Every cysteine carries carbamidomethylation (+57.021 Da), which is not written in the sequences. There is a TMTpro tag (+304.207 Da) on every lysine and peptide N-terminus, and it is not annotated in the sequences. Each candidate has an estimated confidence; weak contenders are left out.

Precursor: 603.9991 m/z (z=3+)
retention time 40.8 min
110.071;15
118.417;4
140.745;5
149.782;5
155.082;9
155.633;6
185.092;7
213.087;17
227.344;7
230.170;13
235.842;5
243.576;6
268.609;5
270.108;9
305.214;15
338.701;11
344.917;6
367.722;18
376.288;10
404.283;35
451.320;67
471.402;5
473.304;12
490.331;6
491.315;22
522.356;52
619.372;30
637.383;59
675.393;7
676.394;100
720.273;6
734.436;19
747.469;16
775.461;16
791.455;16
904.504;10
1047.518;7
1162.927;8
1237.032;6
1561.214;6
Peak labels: 676.394 = b_4, 451.320 = y_1, 637.383 = y_3, 522.356 = y_2, 404.283 = b_1, 619.372 = b_3, 491.315 = b_2, 734.436 = y_4, 367.722 = y_4++, 213.087 = internal PD, 747.469 = a_5, 791.455 = y_5, 775.461 = b_5, 305.214 = tag ion, 473.304 = b_2-H2O, 904.504 = b_6, 376.288 = a_1, 155.082 = internal GP, 270.108 = internal DGP, 185.092 = internal PD-CO
Possible identities:
  VSQGVEDGPDAK (confidence 99%)
Formula: C65[13C]14H130N16[15N]4O27
Monoisotopic mass: 1808.9765 Da
Precursor mass error: -0.6 ppm
Matched intensity: 80%
Bond coverage: 11 of 11
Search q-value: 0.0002

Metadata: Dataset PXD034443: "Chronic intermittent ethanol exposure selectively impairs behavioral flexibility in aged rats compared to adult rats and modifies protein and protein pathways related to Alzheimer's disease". Species of origin: Rattus norvegicus. Conditions of this sample: material: hippocampus; time: young adult (8 weeks old at start); tmt mix: ethanol gavage and water gavage rats; fraction: 16. Enzyme used for proteolysis: trypsin. Data acquired on Q Exactive HF.